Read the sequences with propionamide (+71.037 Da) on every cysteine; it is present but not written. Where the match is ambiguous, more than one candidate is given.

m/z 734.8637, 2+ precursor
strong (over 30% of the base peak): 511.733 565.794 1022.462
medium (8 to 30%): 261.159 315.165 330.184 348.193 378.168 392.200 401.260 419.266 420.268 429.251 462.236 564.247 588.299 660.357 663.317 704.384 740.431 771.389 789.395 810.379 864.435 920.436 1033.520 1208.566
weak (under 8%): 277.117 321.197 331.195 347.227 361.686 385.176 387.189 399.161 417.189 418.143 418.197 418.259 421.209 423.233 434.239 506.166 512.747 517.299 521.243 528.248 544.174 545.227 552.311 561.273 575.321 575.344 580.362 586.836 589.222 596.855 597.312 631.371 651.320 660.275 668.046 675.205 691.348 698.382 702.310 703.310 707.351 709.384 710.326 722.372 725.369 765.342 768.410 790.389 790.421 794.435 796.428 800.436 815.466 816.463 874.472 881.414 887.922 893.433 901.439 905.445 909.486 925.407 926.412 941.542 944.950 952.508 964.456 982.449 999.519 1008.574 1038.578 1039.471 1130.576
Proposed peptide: LFSVPDFVGDACK (confidence 0.99)
Precursor error: +4.1 ppm
Explained intensity: 34%
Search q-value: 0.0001
Neutral mass: 1467.713 Da
Residues whose order the peaks leave open: L1-F2, G9-D10, A11-K13
Peak annotations: 392.200 (y3); 564.247 (y5); 663.317 (y6); 810.379 (y7); 925.407 (y8); 1022.462 (y9); 511.733 (y9++); 561.273 (y10++); 1208.566 (y11); 261.159 (b2); 348.193 (b3); 330.184 (b3-H2O); 429.251 (b4-H2O); 418.143 (int GDAC)

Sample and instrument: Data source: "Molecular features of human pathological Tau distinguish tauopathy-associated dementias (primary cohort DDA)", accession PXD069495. Sampled organism(s): Homo sapiens. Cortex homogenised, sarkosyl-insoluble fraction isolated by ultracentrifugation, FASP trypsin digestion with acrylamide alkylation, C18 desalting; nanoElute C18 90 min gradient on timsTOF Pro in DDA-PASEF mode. Conditions of this sample: material: cerebral cortex; clinical group: Alzheimer disease; extract: sarkosyl-insoluble fraction. Digest: trypsin. Source instrument: timsTOF Pro.